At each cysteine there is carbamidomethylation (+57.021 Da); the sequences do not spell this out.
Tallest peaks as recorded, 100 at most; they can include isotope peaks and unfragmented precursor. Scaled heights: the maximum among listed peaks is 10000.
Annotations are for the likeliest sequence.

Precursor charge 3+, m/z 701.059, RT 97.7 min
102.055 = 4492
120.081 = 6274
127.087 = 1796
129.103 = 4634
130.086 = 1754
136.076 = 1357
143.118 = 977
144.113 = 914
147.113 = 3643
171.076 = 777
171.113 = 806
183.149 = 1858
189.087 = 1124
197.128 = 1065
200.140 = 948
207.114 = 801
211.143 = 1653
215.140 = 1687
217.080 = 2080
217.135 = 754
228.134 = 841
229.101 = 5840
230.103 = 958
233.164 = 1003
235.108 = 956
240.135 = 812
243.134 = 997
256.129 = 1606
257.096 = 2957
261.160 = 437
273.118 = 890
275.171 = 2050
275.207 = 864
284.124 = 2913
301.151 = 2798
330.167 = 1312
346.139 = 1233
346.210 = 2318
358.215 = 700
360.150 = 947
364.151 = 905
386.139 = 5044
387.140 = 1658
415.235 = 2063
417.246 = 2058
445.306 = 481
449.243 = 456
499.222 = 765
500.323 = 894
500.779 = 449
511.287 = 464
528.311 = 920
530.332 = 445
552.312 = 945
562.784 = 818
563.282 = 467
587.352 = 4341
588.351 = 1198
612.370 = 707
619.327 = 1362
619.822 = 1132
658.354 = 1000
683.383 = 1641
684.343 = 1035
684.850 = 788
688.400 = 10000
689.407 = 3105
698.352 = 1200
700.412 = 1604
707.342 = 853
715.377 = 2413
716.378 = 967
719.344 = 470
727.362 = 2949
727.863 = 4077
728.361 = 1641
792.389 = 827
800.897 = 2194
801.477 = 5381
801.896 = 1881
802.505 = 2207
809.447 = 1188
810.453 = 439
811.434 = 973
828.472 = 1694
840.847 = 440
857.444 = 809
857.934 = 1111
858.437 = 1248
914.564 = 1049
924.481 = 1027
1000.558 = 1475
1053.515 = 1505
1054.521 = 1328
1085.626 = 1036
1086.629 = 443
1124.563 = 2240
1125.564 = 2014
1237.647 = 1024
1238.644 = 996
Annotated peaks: 147.113: y1, 275.171: y3, 346.210: y4, 417.246: y5, 530.332: y6, 587.352: y7, 688.400: y8, 801.477: y9, 914.564: y10, 1085.626: y12, 301.151: b2, 511.287: b4, 658.354: b5, 715.377: b6, 129.103: y1-H2O, 130.086: y1-NH3, 200.140: y2-H2O, 284.124: b2-NH3, 698.352: b6-NH3, 811.434: b7-NH3, 449.243: b8-H2O++, 144.113: a1, 273.118: int TGN, 358.215: int PLF, 360.150: int STGN, 415.235: int PLFG, 102.055: immonium E, 120.081: immonium F, 588.351: y7 iso1, 689.407: y8 iso1, 716.378: b6 iso1, 1086.629: y12 iso1
First choice: [+43.0058]-KEPLFGISTGNLITGLAAGAK
How sure: confident
Mods: carbamylation on the N-terminus | Formula: C94H157N25O29 | Theoretical neutral mass: 2100.1579 Da | Share of listed intensity explained: 44% | Cleavages seen: 14 of 20 | Taxon: Homo sapiens

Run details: Sample from Homo sapiens. Conditions of this sample: material: liver tissue; method: LC-MS/MS, Q Exactive HF. The protease here was trypsin. Fragmentation | HCD.